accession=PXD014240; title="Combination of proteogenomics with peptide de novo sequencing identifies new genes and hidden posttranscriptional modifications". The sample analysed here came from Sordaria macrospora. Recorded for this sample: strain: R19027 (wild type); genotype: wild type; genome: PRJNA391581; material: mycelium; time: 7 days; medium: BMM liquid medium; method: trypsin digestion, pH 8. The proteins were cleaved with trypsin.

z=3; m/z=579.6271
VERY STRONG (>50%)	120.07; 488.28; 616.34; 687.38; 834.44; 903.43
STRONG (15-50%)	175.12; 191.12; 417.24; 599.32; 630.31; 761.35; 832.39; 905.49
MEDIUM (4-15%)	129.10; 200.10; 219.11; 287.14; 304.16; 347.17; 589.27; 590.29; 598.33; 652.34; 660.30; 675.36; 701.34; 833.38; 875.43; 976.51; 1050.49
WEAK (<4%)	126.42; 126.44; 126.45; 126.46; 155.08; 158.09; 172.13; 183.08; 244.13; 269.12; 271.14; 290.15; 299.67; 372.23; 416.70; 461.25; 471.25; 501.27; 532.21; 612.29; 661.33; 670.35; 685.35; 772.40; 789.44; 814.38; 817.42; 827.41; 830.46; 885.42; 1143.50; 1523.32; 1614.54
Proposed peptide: SGVKEEMAAFAQAIER (confidence 99%)
Calculated monoisotopic mass: 1735.8563 Da
Bond coverage: 13 of 15
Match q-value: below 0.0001
Species: Sordaria macrospora
Neutral mass: 1735.859 Da
Fragment assignments: 158.09: y1-NH3, 175.12: y1, 191.12: internal AF-CO, 200.10: internal AQ, 219.11: internal AF, 244.13: b3, 271.14: internal AQA, 287.14: y2-NH3, 290.15: internal AAF, 299.67: y5-H2O 2+, 304.16: y2, 347.17: internal FAQ, 372.23: b4, 416.70: b8 2+, 417.24: y3, 471.25: y4-NH3, 488.28: y4, 501.27: b5, 598.33: y5-H2O, 599.32: y5-NH3, 612.29: b6-H2O, 616.34: y5, 630.31: b6, 670.35: y6-NH3, 687.38: y6, 761.35: b7, 814.38: b8-H2O, 817.42: y7-NH3, 832.39: b8, 834.44: y7, 875.43: a9, 885.42: b9-H2O, 903.43: b9, 905.49: y8, 976.51: y9, 1050.49: b10